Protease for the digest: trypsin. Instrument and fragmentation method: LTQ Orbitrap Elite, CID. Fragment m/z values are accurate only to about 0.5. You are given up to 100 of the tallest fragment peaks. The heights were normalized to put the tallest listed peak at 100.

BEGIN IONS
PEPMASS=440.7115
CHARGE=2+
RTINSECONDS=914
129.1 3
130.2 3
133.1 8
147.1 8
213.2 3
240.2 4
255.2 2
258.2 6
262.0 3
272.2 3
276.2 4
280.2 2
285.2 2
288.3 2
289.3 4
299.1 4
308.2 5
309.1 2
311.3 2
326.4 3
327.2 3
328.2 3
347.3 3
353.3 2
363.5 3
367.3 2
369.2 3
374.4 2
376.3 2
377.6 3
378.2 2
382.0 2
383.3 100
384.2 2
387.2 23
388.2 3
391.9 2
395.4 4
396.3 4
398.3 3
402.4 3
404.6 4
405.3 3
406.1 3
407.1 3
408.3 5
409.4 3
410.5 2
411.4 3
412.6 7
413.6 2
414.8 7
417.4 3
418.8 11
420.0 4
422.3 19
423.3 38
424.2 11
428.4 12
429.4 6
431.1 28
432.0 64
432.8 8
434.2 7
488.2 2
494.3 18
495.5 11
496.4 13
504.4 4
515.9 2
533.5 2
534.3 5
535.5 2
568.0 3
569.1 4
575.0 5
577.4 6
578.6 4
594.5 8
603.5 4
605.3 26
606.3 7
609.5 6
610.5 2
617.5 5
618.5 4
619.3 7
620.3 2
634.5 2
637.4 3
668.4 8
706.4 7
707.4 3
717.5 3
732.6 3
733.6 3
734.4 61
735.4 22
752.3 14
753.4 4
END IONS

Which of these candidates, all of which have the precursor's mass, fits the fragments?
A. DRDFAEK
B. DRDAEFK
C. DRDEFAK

A. b and y ion matches: 12 for A, 9 for B and 10 for C.

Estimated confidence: secure, 99%
Peak identities: 130.2: y1-NH3; 147.1: y1; 255.2: b2-NH3; 258.2: y2-H2O; 272.2: b2; 276.2: y2; 347.3: y3; 369.2: b3-H2O; 383.3: y6++; 387.2: b3; 388.2: b3 iso1; 432.0: parent-H2O++; 494.3: y4; 534.3: b4; 535.5: b4 iso1; 605.3: b5; 606.3: b5 iso1; 734.4: b6; 735.4: b6 iso1